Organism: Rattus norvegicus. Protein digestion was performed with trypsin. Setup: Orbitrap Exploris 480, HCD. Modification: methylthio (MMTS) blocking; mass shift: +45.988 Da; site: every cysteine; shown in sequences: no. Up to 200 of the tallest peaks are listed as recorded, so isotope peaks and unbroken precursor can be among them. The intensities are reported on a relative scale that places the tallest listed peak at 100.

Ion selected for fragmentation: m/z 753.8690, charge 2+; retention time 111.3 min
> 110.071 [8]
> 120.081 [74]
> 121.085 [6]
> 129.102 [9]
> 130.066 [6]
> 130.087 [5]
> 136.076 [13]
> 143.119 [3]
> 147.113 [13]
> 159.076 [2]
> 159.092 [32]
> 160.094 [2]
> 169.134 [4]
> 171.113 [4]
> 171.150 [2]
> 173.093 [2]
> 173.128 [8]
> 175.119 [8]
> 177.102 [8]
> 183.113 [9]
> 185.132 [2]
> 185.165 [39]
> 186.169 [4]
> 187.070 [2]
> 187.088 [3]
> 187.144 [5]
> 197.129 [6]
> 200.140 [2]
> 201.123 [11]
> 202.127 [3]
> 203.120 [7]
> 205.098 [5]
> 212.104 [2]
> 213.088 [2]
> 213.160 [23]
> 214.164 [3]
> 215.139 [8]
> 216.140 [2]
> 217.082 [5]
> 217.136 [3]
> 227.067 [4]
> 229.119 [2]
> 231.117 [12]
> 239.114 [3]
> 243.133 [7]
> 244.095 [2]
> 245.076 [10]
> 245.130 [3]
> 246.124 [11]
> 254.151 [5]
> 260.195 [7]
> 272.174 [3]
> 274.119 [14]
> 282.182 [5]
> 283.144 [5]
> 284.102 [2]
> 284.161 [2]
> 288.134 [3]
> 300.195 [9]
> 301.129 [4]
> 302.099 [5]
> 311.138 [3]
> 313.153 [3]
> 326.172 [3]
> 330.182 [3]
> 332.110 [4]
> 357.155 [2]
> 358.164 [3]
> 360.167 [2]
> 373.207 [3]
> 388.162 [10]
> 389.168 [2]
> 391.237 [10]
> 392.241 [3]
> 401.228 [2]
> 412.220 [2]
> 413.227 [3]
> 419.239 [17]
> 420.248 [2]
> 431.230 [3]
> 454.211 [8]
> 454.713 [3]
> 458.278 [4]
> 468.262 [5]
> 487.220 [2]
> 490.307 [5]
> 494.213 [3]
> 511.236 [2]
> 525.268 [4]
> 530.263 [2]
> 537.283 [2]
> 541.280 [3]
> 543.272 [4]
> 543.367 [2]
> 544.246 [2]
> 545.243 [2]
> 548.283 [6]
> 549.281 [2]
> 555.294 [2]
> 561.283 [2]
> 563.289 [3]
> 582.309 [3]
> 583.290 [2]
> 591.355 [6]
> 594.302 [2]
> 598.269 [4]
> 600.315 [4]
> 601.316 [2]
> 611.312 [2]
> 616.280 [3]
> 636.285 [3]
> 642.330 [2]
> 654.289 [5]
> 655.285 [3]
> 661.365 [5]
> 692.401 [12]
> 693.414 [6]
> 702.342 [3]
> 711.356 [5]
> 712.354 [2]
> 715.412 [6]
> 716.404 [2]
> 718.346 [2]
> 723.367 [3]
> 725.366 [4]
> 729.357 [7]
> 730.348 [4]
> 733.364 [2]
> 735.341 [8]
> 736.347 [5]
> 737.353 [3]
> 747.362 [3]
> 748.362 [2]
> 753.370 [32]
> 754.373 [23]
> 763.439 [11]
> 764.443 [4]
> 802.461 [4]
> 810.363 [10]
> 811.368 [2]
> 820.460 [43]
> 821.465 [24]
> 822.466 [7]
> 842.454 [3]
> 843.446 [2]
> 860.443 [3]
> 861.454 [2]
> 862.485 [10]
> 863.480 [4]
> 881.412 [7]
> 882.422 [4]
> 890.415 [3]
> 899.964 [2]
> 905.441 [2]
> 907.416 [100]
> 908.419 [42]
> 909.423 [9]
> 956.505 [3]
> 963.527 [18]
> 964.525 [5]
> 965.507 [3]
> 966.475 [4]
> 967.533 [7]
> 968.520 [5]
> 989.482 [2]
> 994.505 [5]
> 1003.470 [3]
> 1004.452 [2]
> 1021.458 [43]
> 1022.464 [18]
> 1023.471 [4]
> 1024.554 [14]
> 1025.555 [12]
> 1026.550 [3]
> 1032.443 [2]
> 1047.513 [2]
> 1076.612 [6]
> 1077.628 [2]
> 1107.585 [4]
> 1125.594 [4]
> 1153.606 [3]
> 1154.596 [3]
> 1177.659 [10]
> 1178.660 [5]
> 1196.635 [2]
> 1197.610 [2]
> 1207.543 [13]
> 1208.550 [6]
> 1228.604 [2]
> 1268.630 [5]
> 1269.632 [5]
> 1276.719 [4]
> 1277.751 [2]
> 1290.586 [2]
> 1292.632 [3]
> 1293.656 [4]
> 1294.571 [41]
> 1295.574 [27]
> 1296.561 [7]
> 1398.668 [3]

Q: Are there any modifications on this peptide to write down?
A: The answer is no.

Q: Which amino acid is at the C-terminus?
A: Arginine [R].

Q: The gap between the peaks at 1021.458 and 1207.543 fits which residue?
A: A gap of 186.085 fits tryptophan (W), residue mass 186.079.

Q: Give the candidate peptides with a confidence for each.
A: LVSWNPCLEPFR, probability 99%

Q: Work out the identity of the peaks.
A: y1 (175.119), y3 (419.239), y4 (548.283), y5 (661.365), y6 (810.363), y7 (907.416), y7 2+ (454.211), y8 (1021.458), y8 2+ (511.236), y9 (1207.543), y10 (1294.571), b2 (213.160), b3 (300.195), b5 (600.315), y3-H2O (401.228), b3-H2O (282.182), b4-H2O (468.262), b5-NH3 (583.290), a2 (185.165), internal NP (212.104), internal LE-CO (215.139), internal LE (243.133), internal PF (245.130), internal SW-CO (246.124), internal SW (274.119), internal WN (301.129), internal SWN (388.162), Imm-F (120.081), Imm-W (159.092), Imm-F iso1 (121.085), Imm-W iso1 (160.094), a2 iso1 (186.169), b2 iso1 (214.164), internal LE-CO iso1 (216.140), internal SWN iso1 (389.168), y7 2+ iso1 (454.713), b5 iso1 (601.316), y6 iso1 (811.368), y7 iso1 (908.419), y7 iso2 (909.423), y8 iso1 (1022.464), y8 iso2 (1023.471), y9 iso1 (1208.550), y10 iso1 (1295.574)
Apparently also in the isolation window: LSATSTWLEDEGFGATTVMLK (3+), giving y1 (147.113), b2 (201.123), y2 (260.195), b4 (373.207), y3 (391.237), y4 (490.307), y5 (591.355), y6 (692.401), b7 (747.362), y7 (763.439), y8 (820.460), y9 (967.533), y10 (1024.554), b12 (1290.586)